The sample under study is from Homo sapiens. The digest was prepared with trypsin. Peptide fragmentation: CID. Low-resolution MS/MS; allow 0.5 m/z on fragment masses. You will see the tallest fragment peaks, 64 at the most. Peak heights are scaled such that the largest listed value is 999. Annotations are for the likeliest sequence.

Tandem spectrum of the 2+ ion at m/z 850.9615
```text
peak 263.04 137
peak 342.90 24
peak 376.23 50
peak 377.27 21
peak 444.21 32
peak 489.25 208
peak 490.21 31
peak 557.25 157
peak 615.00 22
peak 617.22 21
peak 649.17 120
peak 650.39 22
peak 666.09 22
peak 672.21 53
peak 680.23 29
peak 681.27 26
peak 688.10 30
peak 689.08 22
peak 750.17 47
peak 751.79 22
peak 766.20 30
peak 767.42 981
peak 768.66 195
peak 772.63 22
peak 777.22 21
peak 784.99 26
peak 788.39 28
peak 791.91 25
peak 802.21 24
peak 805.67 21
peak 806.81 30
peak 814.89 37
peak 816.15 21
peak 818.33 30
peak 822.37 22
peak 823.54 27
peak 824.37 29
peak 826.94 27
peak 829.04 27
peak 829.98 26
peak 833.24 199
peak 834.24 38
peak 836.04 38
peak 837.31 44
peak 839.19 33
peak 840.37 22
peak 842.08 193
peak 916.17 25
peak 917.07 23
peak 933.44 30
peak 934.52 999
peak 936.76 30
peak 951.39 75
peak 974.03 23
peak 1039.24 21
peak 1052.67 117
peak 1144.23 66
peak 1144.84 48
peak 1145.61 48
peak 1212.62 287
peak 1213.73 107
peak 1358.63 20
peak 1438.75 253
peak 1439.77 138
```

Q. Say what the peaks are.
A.
263.04 y2
444.21 b2
489.25 y4
490.21 y4 13C
557.25 b3
649.17 y5
750.17 y6
767.42 b5
837.31 y7
842.08 precursor-H2O^2
933.44 b7-H2O
934.52 y8
951.39 b7
1052.67 b8
1212.62 b9
1213.73 b9 13C
1358.63 y12
1438.75 b11
1439.77 b11 13C

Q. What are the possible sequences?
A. (tmt)-LTLPIPSTC(cam)PEPF, 99%

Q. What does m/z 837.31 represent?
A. The annotation at m/z 837.31 is y7, which stands for the last 7 residues (STCPEPF), charge 1+.

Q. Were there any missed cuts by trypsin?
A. There are none.

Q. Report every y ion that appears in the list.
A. y2, y4, y5, y6, y7, y8 and y12.

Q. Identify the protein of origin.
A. Mitogen-activated protein kinase kinase kinase 10 (MAP3K10, Q02779), residues 320 to 332 (not unique: other genes encoding it, 2).